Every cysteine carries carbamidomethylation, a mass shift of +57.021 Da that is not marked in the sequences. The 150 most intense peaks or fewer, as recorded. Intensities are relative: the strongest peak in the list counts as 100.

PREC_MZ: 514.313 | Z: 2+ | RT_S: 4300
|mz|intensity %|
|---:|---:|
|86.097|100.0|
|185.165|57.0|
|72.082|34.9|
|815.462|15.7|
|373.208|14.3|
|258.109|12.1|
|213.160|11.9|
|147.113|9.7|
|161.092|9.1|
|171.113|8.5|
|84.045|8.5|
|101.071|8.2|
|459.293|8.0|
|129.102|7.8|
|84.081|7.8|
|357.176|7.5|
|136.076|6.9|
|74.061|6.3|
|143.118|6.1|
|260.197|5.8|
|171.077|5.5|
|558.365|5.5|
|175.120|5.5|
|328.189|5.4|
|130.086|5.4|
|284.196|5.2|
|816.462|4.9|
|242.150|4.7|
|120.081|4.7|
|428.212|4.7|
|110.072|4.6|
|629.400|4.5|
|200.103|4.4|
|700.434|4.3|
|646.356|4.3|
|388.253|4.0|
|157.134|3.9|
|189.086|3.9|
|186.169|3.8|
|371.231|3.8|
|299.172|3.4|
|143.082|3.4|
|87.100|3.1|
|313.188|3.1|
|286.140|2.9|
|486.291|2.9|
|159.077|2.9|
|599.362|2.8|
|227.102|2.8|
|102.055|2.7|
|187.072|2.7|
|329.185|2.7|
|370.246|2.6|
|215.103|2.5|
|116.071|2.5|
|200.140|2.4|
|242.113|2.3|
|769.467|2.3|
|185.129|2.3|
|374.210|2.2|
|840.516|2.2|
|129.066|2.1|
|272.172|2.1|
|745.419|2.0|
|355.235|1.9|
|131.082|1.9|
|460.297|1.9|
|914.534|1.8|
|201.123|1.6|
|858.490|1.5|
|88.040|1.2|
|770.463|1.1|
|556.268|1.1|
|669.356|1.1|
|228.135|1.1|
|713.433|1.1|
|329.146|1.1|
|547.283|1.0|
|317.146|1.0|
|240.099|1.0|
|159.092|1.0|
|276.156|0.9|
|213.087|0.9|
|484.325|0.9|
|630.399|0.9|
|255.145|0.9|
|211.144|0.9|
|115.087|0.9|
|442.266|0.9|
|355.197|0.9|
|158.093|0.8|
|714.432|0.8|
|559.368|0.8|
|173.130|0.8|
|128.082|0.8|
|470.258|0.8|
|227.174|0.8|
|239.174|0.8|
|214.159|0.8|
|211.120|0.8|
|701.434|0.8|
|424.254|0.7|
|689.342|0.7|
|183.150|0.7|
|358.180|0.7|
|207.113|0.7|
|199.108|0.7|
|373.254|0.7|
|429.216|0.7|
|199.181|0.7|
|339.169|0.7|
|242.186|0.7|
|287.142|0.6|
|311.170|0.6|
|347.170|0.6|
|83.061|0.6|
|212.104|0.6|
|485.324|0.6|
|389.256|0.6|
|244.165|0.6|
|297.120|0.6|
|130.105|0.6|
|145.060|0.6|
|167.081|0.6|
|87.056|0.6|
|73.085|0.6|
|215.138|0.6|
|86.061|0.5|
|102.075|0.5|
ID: LVDAAVAQLK (very high)
Monoisotopic mass: 1026.6073 Da; Explained intensity: 69%; Bonds covered: 9 of 9; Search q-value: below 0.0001; Protein match: Uncharacterized protein (LOC100815181, A0A0R0HEI5); Stretches of unproven order: none
What each peak is: 72.08 (imm V), 73.09 (imm V M+1), 84.05 (imm Q-NH3), 84.08 (imm K-NH3), 86.10 (imm L/I), 87.10 (imm L/I M+1), 88.04 (imm D), 101.07 (imm Q), 102.08 (imm Q M+1), 115.09 (AA-CO internal), 129.10 (y1-H2O), 130.09 (y1-NH3), 130.11 (y1-H2O M+1), 143.08 (AA internal), 147.11 (y1), 159.08 (DA-CO internal), 185.17 (a2), 186.17 (a2 M+1), 187.07 (DA internal), 200.10 (AQ internal), 213.16 (b2), 215.10 (VD internal), 242.15 (QL internal), 242.19 (y2-H2O), 258.11 (DAA internal), 260.20 (y2), 286.14 (VDA internal), 287.14 (VDA internal M+1), 299.17 (VAQ internal), 313.19 (AQL internal), 328.19 (b3), 357.18 (VDAA internal), 358.18 (VDAA internal M+1), 370.25 (y3-H2O), 371.23 (y3-NH3), 388.25 (y3), 389.26 (y3 M+1), 442.27 (y4-NH3), 459.29 (y4), 460.30 (y4 M+1), 470.26 (b5), 558.37 (y5), 559.37 (y5 M+1), 629.40 (y6), 630.40 (y6 M+1), 700.43 (y7), 701.43 (y7 M+1), 815.46 (y8), 816.46 (y8 M+1), 914.53 (y9)
Probably co-isolated: VALVVVTGDR, charge 2, m/z 514.81; its peaks: 171.11 (b2), 175.12 (y1), 284.20 (b3), 347.17 (y3), 547.28 (y5), 646.36 (y6), 745.42 (y7)

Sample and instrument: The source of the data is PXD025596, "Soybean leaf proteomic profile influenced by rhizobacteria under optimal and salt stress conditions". The sample originates from Glycine max. Soybean seeds were inoculated with the rhizobacteria Rhizobium sp. SL42, Hydrogenophaga sp. SL48, or both, with or without Bradyrhizobium japonicum, and grown under optimal or 150 mM NaCl conditions. Leaf proteomes were compared between inoculated and control plants to study growth promotion and salt stress responses. Conditions of this sample: material: leaf; setting: growth chamber, vermiculite; time: 28 days after planting. Digestion of the proteins employed trypsin. Measured on Q Exactive HF.